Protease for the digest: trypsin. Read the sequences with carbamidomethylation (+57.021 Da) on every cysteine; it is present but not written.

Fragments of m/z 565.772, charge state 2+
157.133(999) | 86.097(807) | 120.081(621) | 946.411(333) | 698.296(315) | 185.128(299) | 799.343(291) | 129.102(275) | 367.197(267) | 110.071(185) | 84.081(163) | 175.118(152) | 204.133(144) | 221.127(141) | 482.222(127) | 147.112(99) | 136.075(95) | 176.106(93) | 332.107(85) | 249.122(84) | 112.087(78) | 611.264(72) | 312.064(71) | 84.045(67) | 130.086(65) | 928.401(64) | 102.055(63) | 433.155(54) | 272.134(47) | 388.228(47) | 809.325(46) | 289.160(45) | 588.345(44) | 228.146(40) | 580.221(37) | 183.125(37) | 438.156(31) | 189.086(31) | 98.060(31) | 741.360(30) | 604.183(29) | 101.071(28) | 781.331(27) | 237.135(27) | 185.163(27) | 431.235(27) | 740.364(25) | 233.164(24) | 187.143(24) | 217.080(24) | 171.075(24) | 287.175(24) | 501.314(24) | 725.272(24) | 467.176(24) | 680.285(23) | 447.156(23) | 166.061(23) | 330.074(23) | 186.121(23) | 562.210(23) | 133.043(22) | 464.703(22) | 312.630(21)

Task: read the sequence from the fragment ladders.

A neutral mass of 1129.529 Da follows from the precursor at m/z 565.772 with charge 2+.

With water plus a proton (19.018) as the starting point, the y ladder from the C-terminus reads:
y1 147.112: +128.094 = K
y2 204.133: +57.021 = G
y3 367.197: +163.064 = Y
y4 482.222: +115.025 = D
y5 611.264: +129.042 = E
y6 698.296: +87.032 = S
y7 799.343: +101.047 = T
y8 946.411: +147.068 = F
Gap from the last y ion to MH+: 184.13 = maybe A + L/I; order not shown

Putting the steps together: [184.13 Da]FTSEDYGK. This is not a full sequence.

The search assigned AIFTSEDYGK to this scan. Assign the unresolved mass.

AI accounts for the 184.13 gap (calc. 184.121).
Calculated mass 1129.529 Da; observed 1129.529 Da.

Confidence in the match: 0.99
Peak annotations: immonium E-H2O = 84.045; immonium K-NH3 = 84.081; immonium L/I = 86.097; immonium E = 102.055; immonium F = 120.081; y1-H2O = 129.102; y1-NH3 = 130.086; immonium Y = 136.075; y1 = 147.112; a2 = 157.133; internal TS-H2O = 171.075; b2 = 185.128; internal TS = 189.086; y2 = 204.133; internal SE = 217.080; internal FT-CO = 221.127; internal FT = 249.122; internal SED = 332.107; y3 = 367.197; internal TSED = 433.155; y8-H2O^2 = 464.703; y4 = 482.222; y5 = 611.264; y6-H2O = 680.285; y6 = 698.296; y7-H2O = 781.331; y7 = 799.343; y8-H2O = 928.401; y8 = 946.411